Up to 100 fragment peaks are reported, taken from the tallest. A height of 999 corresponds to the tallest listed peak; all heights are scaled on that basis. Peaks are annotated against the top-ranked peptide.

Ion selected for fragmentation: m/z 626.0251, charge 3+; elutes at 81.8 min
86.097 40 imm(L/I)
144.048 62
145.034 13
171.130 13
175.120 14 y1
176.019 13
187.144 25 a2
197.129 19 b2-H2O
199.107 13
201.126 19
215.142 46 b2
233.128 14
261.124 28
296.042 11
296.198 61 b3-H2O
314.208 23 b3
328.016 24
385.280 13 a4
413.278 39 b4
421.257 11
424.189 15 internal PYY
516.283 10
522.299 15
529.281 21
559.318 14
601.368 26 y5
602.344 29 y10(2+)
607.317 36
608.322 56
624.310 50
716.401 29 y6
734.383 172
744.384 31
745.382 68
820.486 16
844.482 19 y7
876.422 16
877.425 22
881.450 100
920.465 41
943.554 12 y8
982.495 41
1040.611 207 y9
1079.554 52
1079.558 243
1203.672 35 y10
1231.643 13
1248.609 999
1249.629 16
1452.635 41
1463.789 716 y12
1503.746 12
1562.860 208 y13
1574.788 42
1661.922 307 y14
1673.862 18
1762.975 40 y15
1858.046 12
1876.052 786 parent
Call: LTVVPYYPVKDAILER
Confidence in the match: 0.98
Calculated mass: 1875.0506 Da
Precursor mass error: +1.5 ppm
Share of listed intensity explained: 53%
Backbone bonds with an ion: 11 of 15
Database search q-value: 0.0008
Order not shown by the fragments: P5-Y6, A12-E15
Apparently also in the isolation window: VAPTFPDSIFR (2+), giving 516.283 = b5, 734.383 = y6, 881.450 = y7, 982.495 = y8, 1079.554 = y9

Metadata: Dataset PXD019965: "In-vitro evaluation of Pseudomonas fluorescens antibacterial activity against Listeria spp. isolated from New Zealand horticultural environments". Taxonomy: Pseudomonas fluorescens. Recorded for this sample: material: cells; medium: BHI broth; time: 24 h growth; extract: whole-cell lysate, tryptic digest. The digest was prepared with trypsin. The spectra were recorded on TripleTOF 6600.